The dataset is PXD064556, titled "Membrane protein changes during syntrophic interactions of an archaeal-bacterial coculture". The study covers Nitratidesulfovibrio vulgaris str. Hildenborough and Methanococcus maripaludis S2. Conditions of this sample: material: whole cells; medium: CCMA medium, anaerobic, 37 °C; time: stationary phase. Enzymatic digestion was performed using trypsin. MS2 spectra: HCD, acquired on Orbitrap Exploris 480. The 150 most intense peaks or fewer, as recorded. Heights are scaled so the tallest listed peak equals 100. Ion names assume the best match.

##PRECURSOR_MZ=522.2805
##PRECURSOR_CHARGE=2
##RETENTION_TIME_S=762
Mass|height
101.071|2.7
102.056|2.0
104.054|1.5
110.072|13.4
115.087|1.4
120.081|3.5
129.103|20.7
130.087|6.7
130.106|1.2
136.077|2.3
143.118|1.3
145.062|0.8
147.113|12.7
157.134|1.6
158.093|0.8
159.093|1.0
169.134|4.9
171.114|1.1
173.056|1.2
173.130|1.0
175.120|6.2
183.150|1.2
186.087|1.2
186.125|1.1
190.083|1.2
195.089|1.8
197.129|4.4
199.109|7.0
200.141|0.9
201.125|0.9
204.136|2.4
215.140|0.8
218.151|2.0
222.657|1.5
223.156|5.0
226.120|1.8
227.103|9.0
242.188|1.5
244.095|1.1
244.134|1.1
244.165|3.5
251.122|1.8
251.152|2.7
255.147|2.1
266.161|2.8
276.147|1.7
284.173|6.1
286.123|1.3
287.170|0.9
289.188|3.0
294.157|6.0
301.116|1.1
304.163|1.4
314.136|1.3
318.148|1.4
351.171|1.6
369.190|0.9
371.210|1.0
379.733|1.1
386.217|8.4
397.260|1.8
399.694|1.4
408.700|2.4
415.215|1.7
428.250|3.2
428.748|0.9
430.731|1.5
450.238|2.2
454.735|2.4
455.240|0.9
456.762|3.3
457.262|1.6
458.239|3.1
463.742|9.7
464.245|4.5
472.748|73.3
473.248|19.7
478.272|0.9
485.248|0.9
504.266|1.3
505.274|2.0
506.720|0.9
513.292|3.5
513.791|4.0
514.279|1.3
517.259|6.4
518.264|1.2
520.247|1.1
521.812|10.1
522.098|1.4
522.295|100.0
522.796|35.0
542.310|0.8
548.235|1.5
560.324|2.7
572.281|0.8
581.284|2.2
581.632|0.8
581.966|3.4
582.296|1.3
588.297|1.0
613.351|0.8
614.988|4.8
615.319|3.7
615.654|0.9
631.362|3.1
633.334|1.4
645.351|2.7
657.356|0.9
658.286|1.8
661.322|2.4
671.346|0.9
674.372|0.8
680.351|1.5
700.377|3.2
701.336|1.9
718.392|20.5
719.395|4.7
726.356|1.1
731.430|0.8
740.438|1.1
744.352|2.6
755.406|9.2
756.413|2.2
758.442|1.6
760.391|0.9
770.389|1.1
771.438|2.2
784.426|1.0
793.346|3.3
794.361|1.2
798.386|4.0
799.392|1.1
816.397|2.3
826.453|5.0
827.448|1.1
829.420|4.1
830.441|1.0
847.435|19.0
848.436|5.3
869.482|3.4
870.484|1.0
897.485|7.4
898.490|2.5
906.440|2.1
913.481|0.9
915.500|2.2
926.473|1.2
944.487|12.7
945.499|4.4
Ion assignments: 102.056 E immonium; 110.072 H immonium; 129.103 y1-H2O; 130.087 y1-NH3; 130.106 y1-H2O 13C; 136.077 Y immonium; 147.113 y1; 169.134 a2; 197.129 b2; 199.109 int PE-CO; 223.156 int LH-CO; 227.103 int PE; 251.152 int LH; 266.161 y2-H2O; 284.173 y2; 314.136 int PES; 397.260 y3; 415.215 y7-H2O^2; 463.742 y8-H2O^2; 464.245 y8-H2O^2 13C; 472.748 y8^2; 473.248 y8^2 13C; 542.310 y4-H2O; 548.235 int PESAY; 560.324 y4; 631.362 y5; 661.322 int PESAYL; 700.377 y6-H2O; 718.392 y6; 719.395 y6 13C; 760.391 b7; 829.420 y7-H2O; 847.435 y7; 848.436 y7 13C; 926.473 y8-H2O; 944.487 y8; 945.499 y8 13C
Proposed sequence: VPESAYLHK
ID confidence: high
Molecular formula: C48H74N12O14; Monoisotopic mass: 1042.5447 Da; Intensity explained: 45%; Bond coverage: 8 of 8; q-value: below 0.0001; Taxon: Nitratidesulfovibrio vulgaris; Precursor neutral mass: 1042.546 Da